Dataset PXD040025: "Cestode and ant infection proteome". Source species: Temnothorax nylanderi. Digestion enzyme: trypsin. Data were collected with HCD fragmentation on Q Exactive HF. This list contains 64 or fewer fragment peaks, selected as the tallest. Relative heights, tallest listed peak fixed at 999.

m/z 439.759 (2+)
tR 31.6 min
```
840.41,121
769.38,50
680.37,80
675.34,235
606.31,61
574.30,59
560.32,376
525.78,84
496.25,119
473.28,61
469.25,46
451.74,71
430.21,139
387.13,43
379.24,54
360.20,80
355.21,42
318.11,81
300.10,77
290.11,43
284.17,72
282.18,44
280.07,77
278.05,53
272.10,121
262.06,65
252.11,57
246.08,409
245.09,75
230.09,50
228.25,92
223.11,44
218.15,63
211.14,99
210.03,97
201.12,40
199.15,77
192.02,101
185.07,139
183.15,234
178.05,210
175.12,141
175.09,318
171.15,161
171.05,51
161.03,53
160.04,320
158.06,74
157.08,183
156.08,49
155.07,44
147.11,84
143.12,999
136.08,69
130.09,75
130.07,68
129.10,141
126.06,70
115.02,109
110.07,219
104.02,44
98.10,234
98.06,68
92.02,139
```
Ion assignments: y(1) +K = 147.11, y(2) +H = 284.17, y(4) +PD = 496.25, y(6) +AL = 680.37, b(2) +VV = 199.15, y(1)-H2O = 129.10, y(1)-NH3 = 130.09, a(2) = 171.15, imm H = 110.07
Match: VVALPDHK (0.90)
Molecular formula: C40H67N11O11
Calculated mass: 877.5022 Da
Matched intensity: 13%
Bond coverage: 4 of 7
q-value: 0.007
Neutral mass: 877.503 Da
Residues whose order the peaks leave open: A3-L4, P5-D6